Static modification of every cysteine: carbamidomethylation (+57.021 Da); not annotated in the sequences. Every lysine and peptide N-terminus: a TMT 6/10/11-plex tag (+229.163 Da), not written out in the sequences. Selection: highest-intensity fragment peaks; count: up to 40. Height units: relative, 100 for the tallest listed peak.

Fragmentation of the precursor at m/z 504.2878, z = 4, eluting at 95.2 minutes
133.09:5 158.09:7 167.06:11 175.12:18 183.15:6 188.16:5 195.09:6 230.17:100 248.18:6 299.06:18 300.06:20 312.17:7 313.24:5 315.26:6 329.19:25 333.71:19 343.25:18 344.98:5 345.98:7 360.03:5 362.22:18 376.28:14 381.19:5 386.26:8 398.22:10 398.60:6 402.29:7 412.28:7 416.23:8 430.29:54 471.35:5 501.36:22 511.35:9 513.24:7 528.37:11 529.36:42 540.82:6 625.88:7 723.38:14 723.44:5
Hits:
1. LSVHGLKPLDS(ph)PGR (99%)
Formula: C81[13C]8H151N22[15N]2O26P
Bond coverage: 8 of 13
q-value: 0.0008
Protein's organism: Mus musculus
Measured neutral mass: 2013.122 Da
Residues the ladder does not order: L6-K7, P8-S11, P12-G13
Annotation: y1 at 175.12, y3 at 329.19, b1 at 343.25, b2 at 430.29, b3 at 529.36, b4²⁺ at 333.71, b5 at 723.44, b5²⁺ at 362.22, b7³⁺ at 398.60, y1-NH3 at 158.09, y3-NH3 at 312.17, y4-H3PO4 at 398.22, y5-H3PO4 at 513.24, y7-H3PO4 at 723.38, y8-H3PO4²⁺ at 540.82, y10-H3PO4²⁺ at 625.88, b2-H2O at 412.28, b3-H2O at 511.35, a1 at 315.26, a2 at 402.29, a3 at 501.36, HG internal at 195.09, SVHG internal at 381.19, LK internal at 471.35, GLK internal at 528.37, tag ion at 230.17

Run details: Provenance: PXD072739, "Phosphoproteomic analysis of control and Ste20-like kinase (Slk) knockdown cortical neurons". Biological source: Mus musculus. Neurons lysed in SDS buffer with phosphatase inhibitors, lyophilized, trypsin digested, TMT10plex labelled, pooled, phosphopeptide enriched, fractionated by hydrophilic ion chromatography, analysed by nano LC-MS/MS on a Q Exactive. Conditions of this sample: material: cultured cortical neurons; time: 14-15 days in vitro; medium: Basal Medium Eagle with B-27, FBS, glucose, L-glutamine; extract: phosphopeptide enrichment; mixed conditions: control vector (channels 126-128C) and Slk knockdown shRNA (channels 129N-131). Proteins were cut into peptides with trypsin. Which instrument and fragmentation? Q Exactive and HCD.